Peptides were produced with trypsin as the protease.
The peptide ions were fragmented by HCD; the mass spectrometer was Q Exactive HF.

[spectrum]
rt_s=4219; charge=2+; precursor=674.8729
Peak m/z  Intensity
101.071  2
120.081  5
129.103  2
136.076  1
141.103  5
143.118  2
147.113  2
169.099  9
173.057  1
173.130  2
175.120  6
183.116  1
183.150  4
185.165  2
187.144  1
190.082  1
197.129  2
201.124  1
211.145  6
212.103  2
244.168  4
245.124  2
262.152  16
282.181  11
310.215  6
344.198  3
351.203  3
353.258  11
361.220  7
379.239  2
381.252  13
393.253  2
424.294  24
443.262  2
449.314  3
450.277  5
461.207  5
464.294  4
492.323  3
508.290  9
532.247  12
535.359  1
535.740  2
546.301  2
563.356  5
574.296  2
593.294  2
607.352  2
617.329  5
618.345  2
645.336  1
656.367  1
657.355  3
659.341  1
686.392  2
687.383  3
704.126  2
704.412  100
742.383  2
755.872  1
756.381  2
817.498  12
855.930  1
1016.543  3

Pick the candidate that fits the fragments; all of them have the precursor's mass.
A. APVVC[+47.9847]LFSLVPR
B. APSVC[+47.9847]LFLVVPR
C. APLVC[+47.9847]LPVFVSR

Option: C; peptide: APLVC[+47.9847]LPVFVSR. Matching b and y ions: 2 for A, 2 for B and 13 for C.

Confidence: high
Ions assigned: [(120.081, "imm(F)"), (141.103, "a2"), (169.099, "b2"), (175.120, "y1"), (183.150, "internal-PL-CO"), (197.129, "internal-PV"), (211.145, "internal-PL"), (245.124, "y2-NH3"), (262.152, "y2"), (282.181, "b3"), (310.215, "internal-PLV"), (344.198, "y3-NH3"), (353.258, "a4"), (361.220, "y3"), (381.252, "b4"), (461.207, "internal-PLVC[+47.9847]"), (508.290, "y4"), (532.247, "b5"), (574.296, "internal-PLVC[+47.9847]L"), (607.352, "y5"), (645.336, "b6"), (686.392, "y6-H2O"), (687.383, "y6-NH3"), (704.412, "y6"), (742.383, "b7"), (817.498, "y7")]